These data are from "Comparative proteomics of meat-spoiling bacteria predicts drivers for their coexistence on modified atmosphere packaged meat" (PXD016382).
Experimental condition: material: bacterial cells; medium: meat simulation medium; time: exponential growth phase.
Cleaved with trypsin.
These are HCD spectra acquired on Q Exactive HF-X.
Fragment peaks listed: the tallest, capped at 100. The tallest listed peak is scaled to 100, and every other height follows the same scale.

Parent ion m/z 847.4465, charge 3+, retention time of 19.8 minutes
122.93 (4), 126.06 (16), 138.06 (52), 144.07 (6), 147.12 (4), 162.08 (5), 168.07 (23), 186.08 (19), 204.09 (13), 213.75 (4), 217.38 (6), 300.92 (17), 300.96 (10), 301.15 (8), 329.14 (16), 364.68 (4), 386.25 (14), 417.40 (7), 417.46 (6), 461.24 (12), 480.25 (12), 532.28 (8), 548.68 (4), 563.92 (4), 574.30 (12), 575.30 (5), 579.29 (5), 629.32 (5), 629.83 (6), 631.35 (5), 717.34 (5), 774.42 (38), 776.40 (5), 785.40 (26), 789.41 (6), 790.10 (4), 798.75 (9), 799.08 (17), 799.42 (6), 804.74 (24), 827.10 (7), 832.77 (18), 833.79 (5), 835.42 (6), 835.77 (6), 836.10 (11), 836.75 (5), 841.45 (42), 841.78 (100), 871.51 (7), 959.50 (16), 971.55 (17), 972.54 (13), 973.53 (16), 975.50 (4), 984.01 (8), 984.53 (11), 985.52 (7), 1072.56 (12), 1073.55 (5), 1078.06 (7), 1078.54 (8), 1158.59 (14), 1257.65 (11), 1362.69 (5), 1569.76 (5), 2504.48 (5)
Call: TTNTRPATKPSQGQSNNTNRPAAK - strong
Elemental formula: C102H174N38O38 | Monoisotopic mass: 2539.2851 Da | Explained intensity: 35% | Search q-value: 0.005 | Protein match: Translation initiation factor IF-2 (infB, A0AAW9JZQ6) | Measured neutral mass: 2539.318 Da
Fragment annotation:
ion	m/z
y1	147.12
y4	386.25
y9	985.52
y10	1072.56
y12	1257.65
y12 2+	629.32
y15	1569.76
y15 2+	785.40
y19 2+	984.01
b5	574.30
b9	971.55
b16 2+	835.42
b20 2+	1078.06
y15-H2O 2+	776.40
y19-NH3 2+	975.50
prec-H2O 3+	841.45
prec-NH3 3+	841.78